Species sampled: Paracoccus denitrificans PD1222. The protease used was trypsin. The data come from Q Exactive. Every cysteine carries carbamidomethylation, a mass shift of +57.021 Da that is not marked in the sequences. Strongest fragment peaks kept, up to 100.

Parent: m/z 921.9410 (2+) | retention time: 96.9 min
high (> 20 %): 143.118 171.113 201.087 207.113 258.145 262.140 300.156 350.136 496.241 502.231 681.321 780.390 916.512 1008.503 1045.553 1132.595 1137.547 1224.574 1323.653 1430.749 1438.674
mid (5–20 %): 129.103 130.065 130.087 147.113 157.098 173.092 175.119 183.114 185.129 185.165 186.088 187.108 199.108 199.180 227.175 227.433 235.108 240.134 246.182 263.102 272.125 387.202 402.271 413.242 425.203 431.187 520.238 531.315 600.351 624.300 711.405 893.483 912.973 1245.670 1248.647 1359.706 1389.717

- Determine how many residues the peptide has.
  It contains 18 residues.

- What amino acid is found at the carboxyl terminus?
  K = lysine.

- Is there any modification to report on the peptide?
  None.

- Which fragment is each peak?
  y1 +K 147.113, y2 +D 262.140, y3 +Y 425.203, y4 +A 496.241, y6 +GA 624.300, y7 +G 681.321, y8 +V 780.390, y10 +DL 1008.503, y11 +E 1137.547, y12 +S 1224.574, y13 +V 1323.653, y14 +D 1438.674, b2 +GL 171.113, b3 +S 258.145, b5 +FD 520.238, y1-18 129.103, y1-17 130.087, b3-18 240.134, b4-18 387.202, b5-18 502.231, a2 143.118, internal-VG 157.098, internal-GGA 186.088, internal-VS 187.108, internal-SF-28 207.113, internal-SF 235.108, internal-FD 263.102, internal-SFD 350.136

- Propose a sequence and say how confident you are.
  GLSFDVSEDLVGGAAYDK (near certain)

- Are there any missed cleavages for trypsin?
  Missed sites: 0.

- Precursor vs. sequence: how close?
  Error -0.5 ppm vs. calculated m/z 921.9414.

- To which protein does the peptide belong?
  3-isopropylmalate dehydrogenase (leuB, A1AZ60), residues 34 to 51.